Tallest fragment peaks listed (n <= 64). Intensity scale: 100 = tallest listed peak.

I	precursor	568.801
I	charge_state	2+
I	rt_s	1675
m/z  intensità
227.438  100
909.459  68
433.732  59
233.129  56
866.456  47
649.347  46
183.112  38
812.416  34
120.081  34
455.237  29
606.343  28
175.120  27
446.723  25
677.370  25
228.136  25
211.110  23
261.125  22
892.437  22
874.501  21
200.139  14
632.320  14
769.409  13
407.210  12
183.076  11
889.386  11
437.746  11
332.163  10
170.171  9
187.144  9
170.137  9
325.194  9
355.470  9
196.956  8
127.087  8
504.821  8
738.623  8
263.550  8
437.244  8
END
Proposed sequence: LNPYAK(carb)TMR (high)
Monoisotopic mass: 1135.5808 Da | Explained intensity: 39% | Bonds covered: 5 of 8 | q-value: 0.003 | Neutral mass: 1135.587 Da | Order taken from the database: L1-N2, A5-K6, T7-M8
Fragment annotation:
y1	175.120
a2	200.139
b2-NH3	211.110
b2	228.136
b3	325.194
int. PYA	332.163
y3	407.210
y7-NH3²⁺	446.723
y7²⁺	455.237
y5-NH3	632.320
y5	649.347
y6	812.416
y7-NH3	892.437
y7	909.459

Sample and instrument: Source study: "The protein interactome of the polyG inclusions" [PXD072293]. In terms of species, the sample is from Homo sapiens. The study identifies proteins associated with polyG intranuclear inclusions, relevant to neuronal intranuclear inclusion disease. HEK293T cells expressing nuclear-localized polyG–EGFP were lysed and the inclusions were purified by differential centrifugation and high-salt and sarcosyl washes, then analysed by proteomics. Sample details: strain: HEK293T; material: cells; genotype: nuclear polyG-EGFP overexpression; treatment: transfection with polyG-EGFP plasmid; time: 48 hours post transfection; extract: purified sarcosyl-insoluble inclusion fraction. Proteins were proteolysed with trypsin. The instrument in this experiment was timsTOF Pro; ions were fragmented by HCD.